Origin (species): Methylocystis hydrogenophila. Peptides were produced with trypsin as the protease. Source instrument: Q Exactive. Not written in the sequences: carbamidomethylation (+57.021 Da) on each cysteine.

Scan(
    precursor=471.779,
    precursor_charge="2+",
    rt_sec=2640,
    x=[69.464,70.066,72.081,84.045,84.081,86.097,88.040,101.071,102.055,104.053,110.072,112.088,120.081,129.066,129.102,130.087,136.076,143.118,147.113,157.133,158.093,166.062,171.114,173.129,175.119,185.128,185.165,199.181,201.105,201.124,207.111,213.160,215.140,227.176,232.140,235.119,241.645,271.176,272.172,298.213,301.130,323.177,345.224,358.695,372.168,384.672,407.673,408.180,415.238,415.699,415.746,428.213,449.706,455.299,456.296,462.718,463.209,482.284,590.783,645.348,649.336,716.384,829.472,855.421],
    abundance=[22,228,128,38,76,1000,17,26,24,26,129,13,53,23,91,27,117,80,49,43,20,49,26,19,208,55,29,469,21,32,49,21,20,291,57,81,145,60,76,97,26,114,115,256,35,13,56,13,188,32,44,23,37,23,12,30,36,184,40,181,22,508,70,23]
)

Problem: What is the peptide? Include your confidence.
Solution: LLAYHLGR, secure, 99%

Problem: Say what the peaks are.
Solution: 86.097: imm L/I; 110.072: imm H; 112.088: imm R-NH3; 136.076: imm Y; 143.118: int. LG-CO; 157.133: int. LA-CO; 158.093: y1-NH3; 171.114: int. LG; 175.119: y1; 185.128: int. LA; 199.181: a2; 227.176: b2; 232.140: y2; 241.645: y4++; 298.213: b3; 301.130: int. YH; 323.177: y5++; 345.224: y3; 358.695: y6++; 372.168: int. AYH; 415.238: y7++; 482.284: y4; 645.348: y5; 716.384: y6; 829.472: y7

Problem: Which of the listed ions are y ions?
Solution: y1, y2, y3, y4, y5, y6 and y7.